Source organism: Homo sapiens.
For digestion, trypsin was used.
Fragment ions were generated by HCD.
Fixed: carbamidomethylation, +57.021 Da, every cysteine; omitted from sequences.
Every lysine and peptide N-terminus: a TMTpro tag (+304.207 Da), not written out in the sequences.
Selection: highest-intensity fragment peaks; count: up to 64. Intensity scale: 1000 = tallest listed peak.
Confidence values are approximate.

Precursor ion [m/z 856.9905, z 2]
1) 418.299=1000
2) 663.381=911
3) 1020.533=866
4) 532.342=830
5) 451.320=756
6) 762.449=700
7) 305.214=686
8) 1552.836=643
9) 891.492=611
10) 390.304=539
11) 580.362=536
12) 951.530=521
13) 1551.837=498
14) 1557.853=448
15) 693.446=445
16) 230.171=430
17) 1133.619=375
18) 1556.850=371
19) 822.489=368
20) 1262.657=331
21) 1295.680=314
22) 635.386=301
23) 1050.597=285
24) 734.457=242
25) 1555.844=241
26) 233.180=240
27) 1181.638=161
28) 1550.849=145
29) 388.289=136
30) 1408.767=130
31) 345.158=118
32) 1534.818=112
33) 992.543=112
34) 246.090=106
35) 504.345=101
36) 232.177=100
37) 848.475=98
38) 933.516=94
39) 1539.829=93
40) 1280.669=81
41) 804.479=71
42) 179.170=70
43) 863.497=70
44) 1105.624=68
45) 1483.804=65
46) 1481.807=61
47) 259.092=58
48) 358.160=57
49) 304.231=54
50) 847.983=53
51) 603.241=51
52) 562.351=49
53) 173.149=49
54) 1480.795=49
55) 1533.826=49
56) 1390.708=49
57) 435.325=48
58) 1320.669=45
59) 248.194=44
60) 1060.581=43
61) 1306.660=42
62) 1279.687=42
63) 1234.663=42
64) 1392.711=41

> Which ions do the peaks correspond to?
{"451.32": "y1", "580.36": "y2", "693.45": "y3", "822.49": "y4", "951.53": "y5", "1050.60": "y6", "1181.64": "y7", "1295.68": "y8", "418.30": "b1", "532.34": "b2", "663.38": "b3", "762.45": "b4", "891.49": "b5", "1020.53": "b6", "1133.62": "b7", "1262.66": "b8", "562.35": "y2-18", "804.48": "y4-18", "933.52": "y5-18", "390.30": "a1", "504.35": "a2", "635.39": "a3", "734.46": "a4", "863.50": "a5", "992.54": "a6", "1105.62": "a7", "1234.66": "a8", "847.98": "prec-18^2+", "848.48": "prec-17^2+", "246.09": "internal-NM", "259.09": "internal-EE", "345.16": "internal-NMV", "358.16": "internal-VEE", "305.21": "intact tag"}

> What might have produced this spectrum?
INMVEELEK, 99%

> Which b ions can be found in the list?
b1, b2, b3, b4, b5, b6, b7 and b8.